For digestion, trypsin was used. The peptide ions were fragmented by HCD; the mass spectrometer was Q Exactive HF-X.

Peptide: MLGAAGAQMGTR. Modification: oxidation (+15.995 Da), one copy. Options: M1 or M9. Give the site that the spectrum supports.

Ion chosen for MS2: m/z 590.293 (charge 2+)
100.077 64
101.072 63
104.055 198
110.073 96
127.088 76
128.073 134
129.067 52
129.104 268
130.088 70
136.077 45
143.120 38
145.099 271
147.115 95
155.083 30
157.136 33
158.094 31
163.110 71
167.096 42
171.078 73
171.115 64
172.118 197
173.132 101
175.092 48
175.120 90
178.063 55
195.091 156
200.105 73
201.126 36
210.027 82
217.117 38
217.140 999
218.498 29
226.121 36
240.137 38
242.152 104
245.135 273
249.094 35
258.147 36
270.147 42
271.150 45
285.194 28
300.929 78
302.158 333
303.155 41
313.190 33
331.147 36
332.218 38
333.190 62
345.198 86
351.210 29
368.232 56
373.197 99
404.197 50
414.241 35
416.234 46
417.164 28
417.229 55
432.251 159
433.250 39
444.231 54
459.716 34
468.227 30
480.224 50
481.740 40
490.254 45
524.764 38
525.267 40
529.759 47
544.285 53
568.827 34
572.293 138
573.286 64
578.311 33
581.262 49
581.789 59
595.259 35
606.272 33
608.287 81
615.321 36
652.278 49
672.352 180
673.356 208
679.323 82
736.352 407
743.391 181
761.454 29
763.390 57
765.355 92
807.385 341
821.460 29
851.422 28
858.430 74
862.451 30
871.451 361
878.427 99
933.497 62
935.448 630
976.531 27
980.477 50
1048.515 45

y7 at 736.352, y8 at 807.385 and y10 at 935.448: consistent with M9, not with M1. Position of the modification: M9. Written out: MLGAAGAQM(ox)GTR.

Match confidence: 0.99
Ion assignments: 101.072 (imm(Q)), 104.055 (imm(M)), 129.067 (int(GA)), 143.120 (int(LG-CO)), 158.094 (y1-NH3), 171.115 (int(LG)), 175.120 (y1), 200.105 (int(AQ)), 217.140 (a2), 242.152 (int(LGA)), 245.135 (b2), 302.158 (b3), 313.190 (int(LGAA)), 333.190 (y3), 345.198 (a4), 373.197 (b4), 404.197 (y8(2+)), 416.234 (a5), 444.231 (b5), 459.716 (y10-NH3(2+)), 468.227 (y10(2+)), 480.224 (y4), 524.764 (y11(2+)), 525.267 (y11(2+)+i), 544.285 (y5-CH4SO), 572.293 (b7), 608.287 (y5), 672.352 (y7-CH4SO), 679.323 (y6), 736.352 (y7), 743.391 (y8-CH4SO), 807.385 (y8), 871.451 (y10-CH4SO), 878.427 (y9), 935.448 (y10), 1048.515 (y11)